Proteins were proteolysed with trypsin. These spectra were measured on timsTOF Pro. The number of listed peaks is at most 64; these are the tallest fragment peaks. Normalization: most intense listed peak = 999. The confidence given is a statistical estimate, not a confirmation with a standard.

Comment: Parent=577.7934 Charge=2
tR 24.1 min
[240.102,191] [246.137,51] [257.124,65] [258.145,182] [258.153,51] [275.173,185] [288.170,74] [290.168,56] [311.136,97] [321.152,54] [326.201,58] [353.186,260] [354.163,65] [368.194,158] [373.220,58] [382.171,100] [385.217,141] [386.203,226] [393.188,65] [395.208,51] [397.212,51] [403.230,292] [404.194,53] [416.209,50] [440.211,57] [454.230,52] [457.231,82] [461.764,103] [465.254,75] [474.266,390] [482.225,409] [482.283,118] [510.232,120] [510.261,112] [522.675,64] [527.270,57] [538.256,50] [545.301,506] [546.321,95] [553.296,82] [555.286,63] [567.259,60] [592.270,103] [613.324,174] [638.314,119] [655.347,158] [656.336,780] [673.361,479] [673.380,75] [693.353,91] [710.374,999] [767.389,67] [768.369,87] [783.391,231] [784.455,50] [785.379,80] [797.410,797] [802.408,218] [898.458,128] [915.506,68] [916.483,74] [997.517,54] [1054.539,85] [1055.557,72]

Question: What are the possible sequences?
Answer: [Gln->pyro-Glu]-QQLEQAAQQK (99%)

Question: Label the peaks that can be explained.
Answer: 656.34 [y6-NH3], 545.30 [y5], 673.36 [y6], 482.23 [b4], 474.27 [y4], 403.23 [y3], 353.19 [b3], 386.20 [y3-NH3], 802.41 [y7], 240.10 [b2], 275.17 [y2], 258.15 [y2-NH3], 385.22 [y3-H2O], 898.46 [y8-NH3], 592.27 [b5-H2O], 785.38 [y7-NH3], 915.51 [y8], 257.12 [int QQ], 393.19 [y7-NH3 2+], 454.23 [a4]

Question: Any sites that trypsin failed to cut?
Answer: Zero missed sites.

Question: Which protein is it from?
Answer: Complement C1q-like protein 4 (A0A8D0APD4, Sander lucioperca), residues 77 to 86 (other genes whose proteins hold it: 2).

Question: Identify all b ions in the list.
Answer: b2, b3 and b4.

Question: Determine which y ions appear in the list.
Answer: y2, y3, y4, y5, y6, y7 and y8.